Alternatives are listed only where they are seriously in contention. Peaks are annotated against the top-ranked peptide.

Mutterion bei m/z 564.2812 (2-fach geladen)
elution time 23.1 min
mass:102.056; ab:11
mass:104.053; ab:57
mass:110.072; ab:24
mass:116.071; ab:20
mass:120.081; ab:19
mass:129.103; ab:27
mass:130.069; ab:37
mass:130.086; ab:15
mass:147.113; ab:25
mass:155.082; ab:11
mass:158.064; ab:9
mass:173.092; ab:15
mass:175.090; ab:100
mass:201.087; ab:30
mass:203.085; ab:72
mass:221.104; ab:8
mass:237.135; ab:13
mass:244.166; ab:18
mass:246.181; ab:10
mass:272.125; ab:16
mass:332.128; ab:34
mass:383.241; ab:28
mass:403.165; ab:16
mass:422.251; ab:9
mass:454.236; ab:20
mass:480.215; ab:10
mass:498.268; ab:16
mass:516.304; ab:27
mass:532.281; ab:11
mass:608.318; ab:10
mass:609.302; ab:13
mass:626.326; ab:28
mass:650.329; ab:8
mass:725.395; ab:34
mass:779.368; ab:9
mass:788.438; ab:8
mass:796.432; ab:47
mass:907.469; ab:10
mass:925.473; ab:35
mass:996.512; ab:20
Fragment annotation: 147.113 y1 +K | 246.181 y2 +V | 383.241 y3 +H | 498.268 y4 +N[Deamidated] | 626.326 y5 +Q | 725.395 y6 +V | 796.432 y7 +A | 925.473 y8 +E | 996.512 y9 +A | 203.085 b2 +MA | 332.128 b3 +E | 403.165 b4 +A | 129.103 y1-18 | 130.086 y1-17 | 609.302 y5-17 | 907.469 y8-18 | 454.236 y8-18^2 | 175.090 a2 | 173.092 internal AE-28 | 201.087 internal AE | 237.135 internal HV | 272.125 internal AEA | 102.056 E immonium | 104.053 M immonium | 110.072 H immonium
Match: MAEAVQN[Deamidated]HVK
Assignment confidence: very high
Lower-ranked matches: none
PTMs: deamidation on N7
Theoretical neutral mass: 1126.5441 Da
Precursor mass error: +3.3 ppm
Share of listed intensity explained: 77%
Observed mass: 1126.548 Da
Order taken from the database: none

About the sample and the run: Organism(s): Homo sapiens. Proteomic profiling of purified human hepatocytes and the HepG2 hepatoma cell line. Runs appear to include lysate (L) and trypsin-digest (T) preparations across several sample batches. Sample conditions: method: Q Exactive, LC-MS/MS. Digested with trypsin. Precursor fragmentation: HCD.